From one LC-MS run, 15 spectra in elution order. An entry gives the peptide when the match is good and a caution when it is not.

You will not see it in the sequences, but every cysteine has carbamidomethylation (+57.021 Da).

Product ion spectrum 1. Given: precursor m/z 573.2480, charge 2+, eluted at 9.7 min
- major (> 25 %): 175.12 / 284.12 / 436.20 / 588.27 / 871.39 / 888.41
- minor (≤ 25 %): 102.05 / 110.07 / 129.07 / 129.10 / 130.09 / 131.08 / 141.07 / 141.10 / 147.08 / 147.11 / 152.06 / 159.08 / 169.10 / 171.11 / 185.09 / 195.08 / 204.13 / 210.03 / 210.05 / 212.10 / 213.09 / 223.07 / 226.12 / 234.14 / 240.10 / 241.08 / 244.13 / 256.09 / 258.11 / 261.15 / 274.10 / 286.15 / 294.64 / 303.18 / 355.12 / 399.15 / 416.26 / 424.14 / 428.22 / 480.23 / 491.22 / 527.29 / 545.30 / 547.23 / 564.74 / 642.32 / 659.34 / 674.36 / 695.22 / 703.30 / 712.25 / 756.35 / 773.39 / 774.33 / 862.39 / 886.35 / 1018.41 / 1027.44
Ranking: unassigned

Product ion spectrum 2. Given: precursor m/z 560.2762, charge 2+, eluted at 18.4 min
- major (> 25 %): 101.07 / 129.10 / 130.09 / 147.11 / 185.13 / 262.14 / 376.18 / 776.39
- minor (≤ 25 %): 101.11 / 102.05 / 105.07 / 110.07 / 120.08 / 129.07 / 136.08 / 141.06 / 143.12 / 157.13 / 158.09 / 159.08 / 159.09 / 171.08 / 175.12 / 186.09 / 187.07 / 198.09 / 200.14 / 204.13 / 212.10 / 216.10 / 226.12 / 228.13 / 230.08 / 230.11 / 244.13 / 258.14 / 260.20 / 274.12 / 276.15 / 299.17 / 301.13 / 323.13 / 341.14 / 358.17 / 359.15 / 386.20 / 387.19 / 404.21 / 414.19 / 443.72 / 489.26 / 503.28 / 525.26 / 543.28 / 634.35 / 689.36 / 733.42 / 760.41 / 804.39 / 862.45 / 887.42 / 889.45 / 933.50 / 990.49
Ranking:
1. GASQSWVQEK (prob. 99%)
Modifications: none | Elemental formula: C48H74N14O17 | Cleavages seen: 8 of 9 | Order not fixed by the main ion series: G1-A2
Marked peaks: a2 = 101.07, imm(K) = 101.11, imm(E) = 102.05, b2 = 129.07, y1-H2O = 129.10, y1-NH3 = 130.09, y1 = 147.11, imm(W) = 159.09, b3-H2O = 198.09, b3 = 216.10, y2-H2O = 258.14, y2 = 276.15, y3-H2O = 386.20, y3-NH3 = 387.19, y3 = 404.21, y7-H2O^2 = 443.72, y4 = 503.28, y5 = 689.36, y6 = 776.39, y7-NH3 = 887.42

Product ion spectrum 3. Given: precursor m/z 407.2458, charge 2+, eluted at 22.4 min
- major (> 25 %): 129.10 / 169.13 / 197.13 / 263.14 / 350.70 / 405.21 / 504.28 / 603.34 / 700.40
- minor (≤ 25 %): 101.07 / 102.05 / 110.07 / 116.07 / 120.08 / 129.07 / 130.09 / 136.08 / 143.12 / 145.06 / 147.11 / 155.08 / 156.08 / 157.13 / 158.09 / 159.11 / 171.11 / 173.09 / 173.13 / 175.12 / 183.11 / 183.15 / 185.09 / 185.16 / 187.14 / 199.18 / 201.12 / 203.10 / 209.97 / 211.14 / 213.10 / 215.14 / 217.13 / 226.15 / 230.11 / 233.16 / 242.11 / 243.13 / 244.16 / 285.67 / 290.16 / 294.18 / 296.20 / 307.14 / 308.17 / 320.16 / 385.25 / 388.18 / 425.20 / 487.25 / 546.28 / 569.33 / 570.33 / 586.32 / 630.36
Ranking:
1. LPVVTER (prob. 90%)
Modifications: none | Elemental formula: C36H64N10O11 | Cleavages seen: 5 of 6 | Order not fixed by the main ion series: T5-E6
Marked peaks: imm(E) = 102.05, y1-NH3 = 158.09, int(PV-CO) = 169.13, int(VT-CO) = 173.13, y1 = 175.12, int(VT-H2O) = 183.11, a2 = 183.15, int(PV) = 197.13, int(VT) = 201.12, b2 = 211.14, int(PVV) = 296.20, y6^2 = 350.70, y3-NH3 = 388.18, y3 = 405.21, y4-NH3 = 487.25, y4 = 504.28, y5-NH3 = 586.32, y5 = 603.34, y6 = 700.40

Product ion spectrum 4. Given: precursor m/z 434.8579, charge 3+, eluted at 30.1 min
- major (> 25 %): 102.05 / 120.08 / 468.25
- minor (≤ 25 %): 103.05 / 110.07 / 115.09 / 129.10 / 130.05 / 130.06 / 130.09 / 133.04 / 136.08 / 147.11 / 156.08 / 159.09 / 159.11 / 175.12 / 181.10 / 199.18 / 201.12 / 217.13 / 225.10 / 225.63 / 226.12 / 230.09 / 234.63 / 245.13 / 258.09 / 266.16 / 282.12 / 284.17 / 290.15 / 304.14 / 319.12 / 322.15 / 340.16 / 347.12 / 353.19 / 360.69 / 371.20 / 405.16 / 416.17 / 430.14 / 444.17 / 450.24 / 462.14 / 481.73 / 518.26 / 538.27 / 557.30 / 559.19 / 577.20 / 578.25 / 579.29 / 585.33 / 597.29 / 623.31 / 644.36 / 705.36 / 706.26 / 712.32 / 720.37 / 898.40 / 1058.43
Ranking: unknown

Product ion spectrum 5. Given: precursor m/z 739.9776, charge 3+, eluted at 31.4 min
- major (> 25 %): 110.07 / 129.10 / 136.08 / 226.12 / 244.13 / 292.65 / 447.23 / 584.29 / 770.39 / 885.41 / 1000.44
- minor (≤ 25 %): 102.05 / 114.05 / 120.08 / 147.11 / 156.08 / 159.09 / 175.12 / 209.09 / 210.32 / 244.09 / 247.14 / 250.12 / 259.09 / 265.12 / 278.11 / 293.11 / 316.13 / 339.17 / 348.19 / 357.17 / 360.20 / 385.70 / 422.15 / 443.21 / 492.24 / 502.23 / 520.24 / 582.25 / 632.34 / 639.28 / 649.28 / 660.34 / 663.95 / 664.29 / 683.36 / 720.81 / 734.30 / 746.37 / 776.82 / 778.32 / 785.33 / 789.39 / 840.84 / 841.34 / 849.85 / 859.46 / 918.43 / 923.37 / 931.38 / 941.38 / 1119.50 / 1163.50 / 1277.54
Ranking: no confident match

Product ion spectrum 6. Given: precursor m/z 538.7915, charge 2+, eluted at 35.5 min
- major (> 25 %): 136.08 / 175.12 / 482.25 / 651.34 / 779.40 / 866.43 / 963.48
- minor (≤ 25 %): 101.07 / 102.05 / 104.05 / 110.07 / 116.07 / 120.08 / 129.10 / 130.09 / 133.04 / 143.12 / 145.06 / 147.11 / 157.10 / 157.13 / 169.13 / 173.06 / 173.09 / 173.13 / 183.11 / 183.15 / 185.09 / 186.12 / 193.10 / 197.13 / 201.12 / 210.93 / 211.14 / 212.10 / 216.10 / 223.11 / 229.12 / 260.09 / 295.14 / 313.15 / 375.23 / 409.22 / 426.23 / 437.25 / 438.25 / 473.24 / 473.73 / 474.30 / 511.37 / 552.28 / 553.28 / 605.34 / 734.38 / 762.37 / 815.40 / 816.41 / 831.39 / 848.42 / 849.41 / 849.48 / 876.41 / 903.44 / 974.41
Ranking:
1. IPSQIESFR (prob. 95%)
Modifications: none | Elemental formula: C48H77N13O15 | Cleavages seen: 6 of 8 | Order not fixed by the main ion series: I5-E6, S7-F8
Marked peaks: imm(Q) = 101.07, imm(E) = 102.05, imm(F) = 120.08, int(PS-CO) = 157.10, y1 = 175.12, a2 = 183.15, int(PS) = 185.09, b2 = 211.14, int(SQ) = 216.10, int(PSQ-H2O) = 295.14, int(PSQ) = 313.15, y3 = 409.22, b4 = 426.23, y8-H2O^2 = 473.24, y8-NH3^2 = 473.73, y8^2 = 482.25, y5 = 651.34, y6-NH3 = 762.37, y6 = 779.40, y7-H2O = 848.42, y7-NH3 = 849.41, y7 = 866.43, y8 = 963.48

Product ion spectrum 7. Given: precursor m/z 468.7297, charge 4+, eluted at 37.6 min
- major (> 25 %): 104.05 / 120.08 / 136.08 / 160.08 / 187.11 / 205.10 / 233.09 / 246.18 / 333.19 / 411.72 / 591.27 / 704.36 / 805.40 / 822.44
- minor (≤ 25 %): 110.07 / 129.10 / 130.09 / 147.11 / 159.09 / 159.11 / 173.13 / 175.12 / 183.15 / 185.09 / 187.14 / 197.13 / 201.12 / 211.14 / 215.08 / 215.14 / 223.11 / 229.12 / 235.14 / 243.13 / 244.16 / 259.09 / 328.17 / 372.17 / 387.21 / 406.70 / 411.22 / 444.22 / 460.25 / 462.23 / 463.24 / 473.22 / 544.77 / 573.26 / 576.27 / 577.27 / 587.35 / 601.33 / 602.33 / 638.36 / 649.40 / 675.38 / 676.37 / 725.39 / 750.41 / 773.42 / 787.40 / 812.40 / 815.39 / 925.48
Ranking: unassigned

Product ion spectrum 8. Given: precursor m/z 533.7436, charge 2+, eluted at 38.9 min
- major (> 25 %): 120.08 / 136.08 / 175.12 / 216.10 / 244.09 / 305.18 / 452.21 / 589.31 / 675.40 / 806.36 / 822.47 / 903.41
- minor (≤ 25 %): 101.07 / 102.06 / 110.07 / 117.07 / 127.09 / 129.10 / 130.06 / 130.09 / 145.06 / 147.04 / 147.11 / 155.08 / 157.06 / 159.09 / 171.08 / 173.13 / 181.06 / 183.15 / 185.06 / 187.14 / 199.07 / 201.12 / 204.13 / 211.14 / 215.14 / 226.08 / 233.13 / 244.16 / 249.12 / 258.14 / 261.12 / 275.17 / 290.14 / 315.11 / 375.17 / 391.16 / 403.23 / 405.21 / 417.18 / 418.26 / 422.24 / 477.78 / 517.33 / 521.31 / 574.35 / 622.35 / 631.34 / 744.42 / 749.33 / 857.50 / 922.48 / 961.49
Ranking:
1. YPGCWLDR (prob. 99%)
Modifications: only the fixed ones | Elemental formula: C48H67N13O13S | Cleavages seen: 7 of 7 | Order not fixed by the main ion series: none
Marked peaks: imm(Y) = 136.08, imm(W) = 159.09, y1 = 175.12, a2 = 233.13, b2 = 261.12, y2 = 290.14, int(PGC) = 315.11, y5^2 = 375.17, y3 = 403.23, y7^2 = 452.21, y4 = 589.31, y5 = 749.33, y6 = 806.36, y7 = 903.41

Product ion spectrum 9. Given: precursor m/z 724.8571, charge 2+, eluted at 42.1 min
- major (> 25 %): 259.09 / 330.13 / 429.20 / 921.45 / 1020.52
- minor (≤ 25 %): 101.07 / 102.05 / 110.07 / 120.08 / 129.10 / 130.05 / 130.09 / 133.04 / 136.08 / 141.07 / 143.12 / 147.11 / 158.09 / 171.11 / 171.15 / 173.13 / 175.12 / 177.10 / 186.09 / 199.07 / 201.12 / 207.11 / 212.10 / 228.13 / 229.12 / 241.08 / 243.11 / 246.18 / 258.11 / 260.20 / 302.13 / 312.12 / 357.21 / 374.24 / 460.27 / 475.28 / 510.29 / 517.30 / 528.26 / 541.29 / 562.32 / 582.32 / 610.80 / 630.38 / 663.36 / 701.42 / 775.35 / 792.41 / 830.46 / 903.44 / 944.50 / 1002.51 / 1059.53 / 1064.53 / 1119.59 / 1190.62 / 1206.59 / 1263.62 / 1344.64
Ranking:
1. NAGFDNEALGAEIK (prob. 99%)
Modifications: none | Elemental formula: C62H97N17O23 | Cleavages seen: 11 of 13 | Order not fixed by the main ion series: N1-A2, A11-E12
Marked peaks: imm(E) = 102.05, imm(F) = 120.08, y1-H2O = 129.10, y1-NH3 = 130.09, y1 = 147.11, a2 = 158.09, b2 = 186.09, b3 = 243.11, int(GAE) = 258.11, y2 = 260.20, y4 = 460.27, y5 = 517.30, y6 = 630.38, y7 = 701.42, y8 = 830.46, y9 = 944.50, y10 = 1059.53, y11 = 1206.59, y12 = 1263.62

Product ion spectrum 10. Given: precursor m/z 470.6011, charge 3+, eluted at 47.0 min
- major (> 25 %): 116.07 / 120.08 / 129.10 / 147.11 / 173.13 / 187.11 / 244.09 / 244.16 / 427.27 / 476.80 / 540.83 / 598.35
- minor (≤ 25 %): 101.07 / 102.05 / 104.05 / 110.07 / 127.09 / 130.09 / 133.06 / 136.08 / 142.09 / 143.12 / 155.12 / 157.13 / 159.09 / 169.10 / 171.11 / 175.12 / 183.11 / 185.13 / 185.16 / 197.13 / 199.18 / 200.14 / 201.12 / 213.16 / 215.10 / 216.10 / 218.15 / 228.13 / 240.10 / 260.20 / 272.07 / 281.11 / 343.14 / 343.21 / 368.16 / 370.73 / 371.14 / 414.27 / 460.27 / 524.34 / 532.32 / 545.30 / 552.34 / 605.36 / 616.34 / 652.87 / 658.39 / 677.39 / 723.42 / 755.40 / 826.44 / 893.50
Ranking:
1. DVDQVIAGLRPAR (prob. 99%)
Modifications: none | Elemental formula: C60H104N20O19 | Cleavages seen: 7 of 12 | Order not fixed by the main ion series: D1-V2, A7-R10, P11-A12
Marked peaks: imm(Q) = 101.07, y1 = 175.12, a2 = 187.11, b2 = 215.10, y3 = 343.21, y7^2 = 370.73, y8^2 = 427.27, y9^2 = 476.80, y10-NH3^2 = 532.32, y10^2 = 540.83, y11^2 = 598.35, y7-NH3 = 723.42

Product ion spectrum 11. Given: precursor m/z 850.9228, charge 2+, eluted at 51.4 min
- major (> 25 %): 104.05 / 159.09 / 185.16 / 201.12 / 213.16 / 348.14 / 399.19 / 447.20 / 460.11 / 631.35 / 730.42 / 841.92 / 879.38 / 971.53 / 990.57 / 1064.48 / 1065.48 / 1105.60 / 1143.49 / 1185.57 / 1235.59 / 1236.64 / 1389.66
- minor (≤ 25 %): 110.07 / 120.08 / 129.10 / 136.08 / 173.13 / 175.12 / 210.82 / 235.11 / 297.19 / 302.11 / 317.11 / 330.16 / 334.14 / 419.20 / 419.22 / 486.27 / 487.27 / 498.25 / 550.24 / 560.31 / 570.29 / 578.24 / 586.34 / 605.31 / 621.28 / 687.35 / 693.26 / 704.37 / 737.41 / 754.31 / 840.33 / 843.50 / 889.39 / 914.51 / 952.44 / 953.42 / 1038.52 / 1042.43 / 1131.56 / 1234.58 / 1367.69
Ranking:
1. EPTHMDFLVAASNLR (prob. 99%)
Modifications: none | Elemental formula: C74H117N21O23S | Cleavages seen: 9 of 14 | Order not fixed by the main ion series: E1-T3, A11-L14
Marked peaks: imm(M) = 104.05, imm(H) = 110.07, imm(F) = 120.08, y1 = 175.12, b4-H2O = 447.20, y9-NH3^2 = 487.27, y5 = 560.31, b5-H2O = 578.24, y6 = 631.35, y12^2 = 687.35, b6-H2O = 693.26, y7 = 730.42, b7-H2O = 840.33, parent-H2O^2 = 841.92, y8 = 843.50, b8-H2O = 953.42, y9 = 990.57, y10 = 1105.60, y11 = 1236.64

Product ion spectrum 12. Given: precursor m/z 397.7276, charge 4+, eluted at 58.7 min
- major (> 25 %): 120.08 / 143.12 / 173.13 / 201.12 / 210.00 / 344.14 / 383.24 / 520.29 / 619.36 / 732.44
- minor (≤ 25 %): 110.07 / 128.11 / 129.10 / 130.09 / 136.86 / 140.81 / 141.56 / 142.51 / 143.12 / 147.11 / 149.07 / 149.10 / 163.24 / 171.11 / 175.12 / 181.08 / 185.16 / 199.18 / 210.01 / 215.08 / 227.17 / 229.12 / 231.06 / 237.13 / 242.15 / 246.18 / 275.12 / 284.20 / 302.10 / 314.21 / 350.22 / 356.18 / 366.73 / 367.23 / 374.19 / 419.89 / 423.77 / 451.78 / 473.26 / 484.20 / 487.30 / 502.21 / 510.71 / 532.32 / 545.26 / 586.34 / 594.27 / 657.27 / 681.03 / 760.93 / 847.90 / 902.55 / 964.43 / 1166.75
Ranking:
1. SILDDAAGLIVHHVK (prob. 99%)
Modifications: none | Elemental formula: C71H118N20O21 | Cleavages seen: 10 of 14 | Order not fixed by the main ion series: S1-I2, D4-A6, G8-L9
Marked peaks: imm(H) = 110.07, y1-H2O = 129.10, y1-NH3 = 130.09, int(GL-CO) = 143.12, y1 = 147.11, int(GL) = 171.11, a2 = 173.13, int(IL-CO) = 199.18, b2 = 201.12, int(IL) = 227.17, int(LD) = 229.12, int(DD) = 231.06, int(VH) = 237.13, int(AGL) = 242.15, y2 = 246.18, int(HH) = 275.12, int(GLI) = 284.20, int(DDA) = 302.10, b3 = 314.21, int(LDD) = 344.14, int(IVH) = 350.22, y6^2 = 366.73, int(VHH) = 374.19, y3 = 383.24, y8^2 = 451.78, int(VHHV) = 473.26, y9^2 = 487.30, y4 = 520.29, y5 = 619.36, y6 = 732.44, y8 = 902.55

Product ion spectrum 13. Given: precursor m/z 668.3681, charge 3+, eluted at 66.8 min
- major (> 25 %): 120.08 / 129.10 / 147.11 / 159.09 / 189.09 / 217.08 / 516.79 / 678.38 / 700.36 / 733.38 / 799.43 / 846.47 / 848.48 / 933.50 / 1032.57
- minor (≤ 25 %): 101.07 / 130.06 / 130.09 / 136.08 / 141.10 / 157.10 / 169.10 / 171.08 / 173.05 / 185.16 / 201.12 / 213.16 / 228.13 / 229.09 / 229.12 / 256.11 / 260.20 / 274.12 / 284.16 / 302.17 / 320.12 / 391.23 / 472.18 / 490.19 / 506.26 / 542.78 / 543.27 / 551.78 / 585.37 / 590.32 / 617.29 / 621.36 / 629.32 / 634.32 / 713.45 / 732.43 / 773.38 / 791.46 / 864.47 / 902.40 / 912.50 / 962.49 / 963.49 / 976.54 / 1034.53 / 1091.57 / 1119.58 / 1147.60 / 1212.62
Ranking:
1. MQLLEALGDIQIAVTM[Oxidation]LK (prob. 50%)
Marked peaks: imm(Q) = 101.07, y1-H2O = 129.10, y1-NH3 = 130.09, y1 = 147.11, y2 = 260.20, y5-NH3 = 590.32, y6 = 678.38, y7 = 791.46, b7 = 799.43, b11 = 1212.62

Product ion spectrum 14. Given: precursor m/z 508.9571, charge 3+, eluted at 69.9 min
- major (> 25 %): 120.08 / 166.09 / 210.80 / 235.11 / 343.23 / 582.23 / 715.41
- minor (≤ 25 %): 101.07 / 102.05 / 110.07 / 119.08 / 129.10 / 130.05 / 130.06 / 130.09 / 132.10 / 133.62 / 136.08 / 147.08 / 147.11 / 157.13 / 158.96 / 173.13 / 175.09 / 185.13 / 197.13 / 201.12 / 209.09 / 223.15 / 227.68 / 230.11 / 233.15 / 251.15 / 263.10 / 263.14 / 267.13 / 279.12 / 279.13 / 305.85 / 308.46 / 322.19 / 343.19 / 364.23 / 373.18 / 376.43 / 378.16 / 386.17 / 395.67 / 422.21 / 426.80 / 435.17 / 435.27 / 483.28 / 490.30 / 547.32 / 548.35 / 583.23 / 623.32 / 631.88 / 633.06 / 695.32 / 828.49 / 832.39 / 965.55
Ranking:
1. DFIALHLPAGFPVK (prob. 99%)
Modifications: none | Elemental formula: C75H113N17O17 | Cleavages seen: 8 of 13 | Order not fixed by the main ion series: D1-F2, I3-L5, P8-A9, P12-V13
Marked peaks: imm(H) = 110.07, imm(F) = 120.08, y1-H2O = 129.10, y1-NH3 = 130.09, y1 = 147.11, int(IA-CO) = 157.13, int(IA) = 185.13, int(PV) = 197.13, int(LH-CO) = 223.15, a2 = 235.11, int(LH) = 251.15, b2 = 263.10, int(ALH) = 322.19, y3 = 343.23, int(LHL) = 364.23, int(PAGF) = 373.18, int(IALH) = 435.27, y9^2 = 483.28, y4 = 490.30, y5 = 547.32, y12^2 = 631.88, y7 = 715.41, y8 = 828.49, y9 = 965.55

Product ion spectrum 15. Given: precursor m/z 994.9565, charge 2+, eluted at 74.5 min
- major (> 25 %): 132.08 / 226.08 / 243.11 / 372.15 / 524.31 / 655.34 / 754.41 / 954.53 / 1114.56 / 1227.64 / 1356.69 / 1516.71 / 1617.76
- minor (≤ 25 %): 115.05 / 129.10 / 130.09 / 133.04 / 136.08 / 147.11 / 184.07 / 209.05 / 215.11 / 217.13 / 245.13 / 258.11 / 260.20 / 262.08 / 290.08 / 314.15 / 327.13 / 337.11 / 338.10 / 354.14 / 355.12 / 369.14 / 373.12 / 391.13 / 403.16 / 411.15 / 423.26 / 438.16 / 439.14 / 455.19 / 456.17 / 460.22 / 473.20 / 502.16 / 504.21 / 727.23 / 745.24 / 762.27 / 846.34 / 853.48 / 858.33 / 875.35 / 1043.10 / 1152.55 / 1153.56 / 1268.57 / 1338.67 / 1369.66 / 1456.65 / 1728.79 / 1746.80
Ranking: unidentified

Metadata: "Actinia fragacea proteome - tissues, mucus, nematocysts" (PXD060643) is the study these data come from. Organism of origin: Actinia fragacea. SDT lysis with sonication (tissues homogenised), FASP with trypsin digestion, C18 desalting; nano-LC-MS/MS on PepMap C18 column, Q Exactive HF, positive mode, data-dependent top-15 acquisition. Sample conditions: extract: SDT buffer protein extract, trypsin digest. The proteins had been digested by trypsin. Measurements were performed with Q Exactive HF as the instrument.